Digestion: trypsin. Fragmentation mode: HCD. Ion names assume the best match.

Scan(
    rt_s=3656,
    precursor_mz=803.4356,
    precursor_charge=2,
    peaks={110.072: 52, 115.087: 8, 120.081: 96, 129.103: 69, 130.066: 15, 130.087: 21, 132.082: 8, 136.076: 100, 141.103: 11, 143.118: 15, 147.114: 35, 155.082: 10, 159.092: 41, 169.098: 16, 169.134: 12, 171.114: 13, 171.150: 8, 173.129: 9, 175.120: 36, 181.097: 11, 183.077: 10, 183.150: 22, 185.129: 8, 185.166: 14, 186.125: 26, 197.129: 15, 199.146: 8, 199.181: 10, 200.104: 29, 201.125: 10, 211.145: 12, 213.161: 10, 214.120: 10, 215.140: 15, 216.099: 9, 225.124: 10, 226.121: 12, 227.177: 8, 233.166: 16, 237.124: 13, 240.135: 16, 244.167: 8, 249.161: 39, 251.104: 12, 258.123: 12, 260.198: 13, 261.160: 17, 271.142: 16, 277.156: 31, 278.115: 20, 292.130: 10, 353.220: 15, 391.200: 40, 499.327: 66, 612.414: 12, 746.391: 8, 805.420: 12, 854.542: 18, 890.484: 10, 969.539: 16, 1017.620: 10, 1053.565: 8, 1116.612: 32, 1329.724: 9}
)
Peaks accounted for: 147.114 y1, 260.198 y2, 499.327 y5, 612.414 y6, 969.539 y9, 1116.612 y10, 1329.724 y12, 277.156 b2, 391.200 b3, 129.103 y1-H2O, 130.087 y1-NH3, 249.161 a2, 240.135 int(PAA), 353.220 int(LPAA), 120.081 F immonium, 136.076 Y immonium
Putative IDs:
1. IYNVFDNQLPAALK (0.99)
Mods: none
Chemical formula: C75H116N18O21
Calculated mass: 1604.8562 Da
Bond coverage: 8 of 13
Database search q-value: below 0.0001
Neutral mass: 1604.857 Da